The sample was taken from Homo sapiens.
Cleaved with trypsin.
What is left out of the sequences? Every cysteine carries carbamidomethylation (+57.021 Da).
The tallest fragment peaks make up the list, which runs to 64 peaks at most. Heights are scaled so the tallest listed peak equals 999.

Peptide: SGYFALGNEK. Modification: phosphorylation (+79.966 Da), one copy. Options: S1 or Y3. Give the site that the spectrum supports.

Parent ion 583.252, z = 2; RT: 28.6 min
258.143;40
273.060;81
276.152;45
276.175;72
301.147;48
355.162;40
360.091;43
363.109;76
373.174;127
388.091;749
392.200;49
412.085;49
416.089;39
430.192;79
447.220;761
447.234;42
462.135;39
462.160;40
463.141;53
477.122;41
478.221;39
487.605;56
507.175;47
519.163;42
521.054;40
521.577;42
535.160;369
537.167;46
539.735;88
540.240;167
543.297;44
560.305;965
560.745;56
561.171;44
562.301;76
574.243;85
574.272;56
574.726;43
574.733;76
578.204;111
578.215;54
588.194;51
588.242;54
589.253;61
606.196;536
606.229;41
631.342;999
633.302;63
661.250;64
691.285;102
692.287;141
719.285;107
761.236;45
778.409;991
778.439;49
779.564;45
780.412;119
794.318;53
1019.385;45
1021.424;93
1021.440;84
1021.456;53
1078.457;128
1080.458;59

The ions y9^2 at 539.735, y8 at 1021.440 and y9 at 1078.457 fit Y3 and not S1. Y3 carries the modification: SGY(+79.97)FALGNEK.

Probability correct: 0.99
Peak identities: {"y2 +EK": 276.152, "y4 +GN": 447.220, "y5 +L": 560.305, "y6 +A": 631.342, "y7 +F": 778.409, "y8 +Y(+79.97)": 1021.440, "y9 +G": 1078.457, "y9^2": 539.735, "b3 +SGY(+79.97)": 388.091, "b4 +F": 535.160, "b5 +A": 606.196, "b6 +L": 719.285, "b9 +GNE": 1019.385, "y2-H2O": 258.143, "y3-NH3": 373.174, "y4-NH3": 430.192, "a5": 578.204, "a6": 691.285, "prec-H2O^2": 574.243, "prec-NH3^2": 574.733, "int. GY(+79.97)FA": 519.163}